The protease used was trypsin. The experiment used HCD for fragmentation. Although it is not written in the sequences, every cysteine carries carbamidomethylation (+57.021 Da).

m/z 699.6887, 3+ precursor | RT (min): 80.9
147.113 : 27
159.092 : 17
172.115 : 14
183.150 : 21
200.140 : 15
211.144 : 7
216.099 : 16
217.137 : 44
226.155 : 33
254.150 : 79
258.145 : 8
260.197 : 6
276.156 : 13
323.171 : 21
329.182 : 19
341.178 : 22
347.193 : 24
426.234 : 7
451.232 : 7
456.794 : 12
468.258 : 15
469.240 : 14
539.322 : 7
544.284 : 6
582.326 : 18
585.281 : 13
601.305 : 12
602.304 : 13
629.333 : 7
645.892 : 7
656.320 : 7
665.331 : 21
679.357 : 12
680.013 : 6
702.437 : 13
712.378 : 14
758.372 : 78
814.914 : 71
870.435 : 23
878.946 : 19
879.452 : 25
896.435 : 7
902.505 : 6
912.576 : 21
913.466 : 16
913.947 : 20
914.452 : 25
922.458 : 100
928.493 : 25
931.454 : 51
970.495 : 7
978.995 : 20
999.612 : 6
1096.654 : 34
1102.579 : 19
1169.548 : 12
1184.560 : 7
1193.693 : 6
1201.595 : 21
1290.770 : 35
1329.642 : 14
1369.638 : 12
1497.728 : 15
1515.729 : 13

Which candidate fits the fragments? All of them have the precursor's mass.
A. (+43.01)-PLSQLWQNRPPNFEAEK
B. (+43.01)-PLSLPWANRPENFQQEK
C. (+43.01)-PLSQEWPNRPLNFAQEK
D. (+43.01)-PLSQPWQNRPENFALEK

Option A, (+43.01)-PLSQLWQNRPPNFEAEK. Matched b and y ions: 19 for A, 7 for B, 10 for C and 9 for D.

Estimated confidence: high, 99%
Interpreted peaks: 147.113 = y1, 159.092 = Imm-W, 216.099 = int. SQ, 226.155 = a2, 254.150 = b2, 258.145 = y2-H2O, 276.156 = y2, 323.171 = b3-H2O, 329.182 = y3-H2O, 341.178 = b3, 347.193 = y3, 451.232 = b4-H2O, 469.240 = b4, 544.284 = y9++, 582.326 = b5, 601.305 = y10++, 656.320 = y11-H2O++, 665.331 = y11++, 758.372 = y12++, 814.914 = y13++, 870.435 = y14-NH3++, 878.946 = y14++, 879.452 = y14++ isotope, 913.947 = y15-NH3++, 914.452 = y15-NH3++ isotope, 922.458 = y15++, 931.454 = y8, 970.495 = y16-NH3++, 978.995 = y16++, 1184.560 = y10-NH3, 1201.595 = y10, 1329.642 = y11, 1497.728 = y12-H2O, 1515.729 = y12